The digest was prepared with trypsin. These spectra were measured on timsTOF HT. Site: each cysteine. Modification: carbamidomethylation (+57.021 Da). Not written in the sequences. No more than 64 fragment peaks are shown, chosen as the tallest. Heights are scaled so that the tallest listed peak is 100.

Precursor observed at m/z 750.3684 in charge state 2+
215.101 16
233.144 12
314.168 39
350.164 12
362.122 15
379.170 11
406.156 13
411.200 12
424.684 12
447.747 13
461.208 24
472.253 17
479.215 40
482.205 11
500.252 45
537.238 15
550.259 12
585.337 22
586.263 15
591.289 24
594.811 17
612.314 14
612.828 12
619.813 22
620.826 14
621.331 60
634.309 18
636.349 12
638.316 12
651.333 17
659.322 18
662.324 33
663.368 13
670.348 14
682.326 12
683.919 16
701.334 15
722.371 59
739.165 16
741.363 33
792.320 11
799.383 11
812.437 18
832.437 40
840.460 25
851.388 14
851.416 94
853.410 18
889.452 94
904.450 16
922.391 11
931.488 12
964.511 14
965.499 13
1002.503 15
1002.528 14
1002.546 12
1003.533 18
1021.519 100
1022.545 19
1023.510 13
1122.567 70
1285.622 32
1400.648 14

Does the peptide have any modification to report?
Nope.

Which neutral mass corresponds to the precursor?
Take the m/z, subtract 1.00728, multiply what remains by 2, and you get 1498.722 Da.

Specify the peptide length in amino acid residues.
13 residues long.

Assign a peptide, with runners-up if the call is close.
VDYTGLEAEFEVK
Certainty: 0.99

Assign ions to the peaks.
- b2+, 215.101
- int(LEA), 314.168
- a3+, 350.164
- b4-H2O+, 461.208
- b4+, 479.215
- y5-NH3+, 634.309
- y5+, 651.333
- y6+, 722.371
- prec-H2O++, 741.363
- y7+, 851.416
- y8+, 964.511
- y9+, 1021.519
- y10+, 1122.567
- y11+, 1285.622
- y12+, 1400.648

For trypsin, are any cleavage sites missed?
No, none.

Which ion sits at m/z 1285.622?
m/z 1285.622 = y11+; the last 11 residues (YTGLEAEFEVK), charge 1+.